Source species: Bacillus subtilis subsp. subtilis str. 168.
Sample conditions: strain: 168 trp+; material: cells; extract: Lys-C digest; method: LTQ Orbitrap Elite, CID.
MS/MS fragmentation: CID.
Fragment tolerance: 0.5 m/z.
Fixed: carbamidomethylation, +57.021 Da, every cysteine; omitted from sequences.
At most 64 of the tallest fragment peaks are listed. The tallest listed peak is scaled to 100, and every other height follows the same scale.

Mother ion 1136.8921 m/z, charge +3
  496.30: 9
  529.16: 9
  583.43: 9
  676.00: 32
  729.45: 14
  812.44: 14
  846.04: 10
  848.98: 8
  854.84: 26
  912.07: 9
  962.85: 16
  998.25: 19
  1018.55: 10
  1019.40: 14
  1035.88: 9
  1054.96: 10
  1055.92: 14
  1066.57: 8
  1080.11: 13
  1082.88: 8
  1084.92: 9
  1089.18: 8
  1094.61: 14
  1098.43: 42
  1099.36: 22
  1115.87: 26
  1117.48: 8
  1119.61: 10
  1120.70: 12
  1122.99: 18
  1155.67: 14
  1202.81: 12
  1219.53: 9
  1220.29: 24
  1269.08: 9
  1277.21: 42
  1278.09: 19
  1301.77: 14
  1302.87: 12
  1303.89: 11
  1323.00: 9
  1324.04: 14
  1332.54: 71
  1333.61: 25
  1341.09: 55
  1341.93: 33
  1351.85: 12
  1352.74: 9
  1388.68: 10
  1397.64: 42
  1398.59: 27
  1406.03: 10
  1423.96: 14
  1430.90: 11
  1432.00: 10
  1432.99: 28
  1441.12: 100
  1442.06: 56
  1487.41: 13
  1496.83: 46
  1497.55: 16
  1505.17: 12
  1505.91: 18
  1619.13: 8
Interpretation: ATDLQSIQDEISALTDEIDGISNRTEFNGKK - probable, 90%
Calculated mass: 3407.6692 Da; Matched intensity: 35%; Cleavages seen: 13 of 30; Taxon: Bacillus subtilis; Observed mass: 3407.654 Da; Order not fixed by the main ion series: A1-T2, D3-L4, Q8-D9, E10-I11, E17-D19, G20-K31
Fragment annotation:
1441.12: y26^2
1341.09: y24^2
1397.64: y25^2
1098.43: y20^2
676.00: y12^2
854.84: y15^2
962.85: y17^2
1019.40: y18^2
729.45: b7
1301.77: b12
1505.17: y27^2
1302.87: b12 iso1
1054.96: y19^2
529.16: b5
1219.53: y22^2
912.07: y16^2
1619.13: y29^2
1089.18: y20-H2O^2